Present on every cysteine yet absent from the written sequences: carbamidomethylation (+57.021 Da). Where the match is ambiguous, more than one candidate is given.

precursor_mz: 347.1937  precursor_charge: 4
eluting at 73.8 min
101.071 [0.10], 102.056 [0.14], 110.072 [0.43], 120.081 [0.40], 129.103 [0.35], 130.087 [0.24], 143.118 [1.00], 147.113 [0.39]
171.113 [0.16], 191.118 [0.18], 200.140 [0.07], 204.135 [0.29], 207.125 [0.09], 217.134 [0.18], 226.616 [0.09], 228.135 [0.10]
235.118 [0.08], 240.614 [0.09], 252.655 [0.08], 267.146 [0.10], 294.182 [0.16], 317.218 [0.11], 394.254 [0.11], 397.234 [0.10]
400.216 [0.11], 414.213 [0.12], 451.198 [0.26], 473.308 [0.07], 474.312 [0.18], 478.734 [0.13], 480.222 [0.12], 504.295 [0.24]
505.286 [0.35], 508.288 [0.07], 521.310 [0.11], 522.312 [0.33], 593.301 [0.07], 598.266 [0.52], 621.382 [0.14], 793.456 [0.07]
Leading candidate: PSSAHLPHELLGK
Match probability: 0.99
Modified residues: none; Calculated mass: 1384.7463 Da; Mass error: -0.4 ppm; Share of listed intensity explained: 33%; Protein: Small ribosomal subunit protein mS29 (DAP3, A0A8V1ADP8); Position in protein: 331-343; Protein's organism: Gallus gallus; Neutral mass: 1384.746 Da; Residues the ladder does not order: P1-H5, P7-H8
Annotation: 102.056 imm E, 110.072 imm H, 129.103 y1-H2O, 130.087 y1-NH3, 147.113 y1, 204.135 y2, 240.614 b5^2, 317.218 y3, 397.234 y7^2, 414.213 b8^2, 478.734 b9^2, 480.222 b5, 593.301 b6, 793.456 y7

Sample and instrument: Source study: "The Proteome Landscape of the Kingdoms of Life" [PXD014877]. The sample: organism: Gallus gallus; fraction: high-pH fraction 7. The protease used was trypsin. MS/MS on Q Exactive, fragmentation by HCD.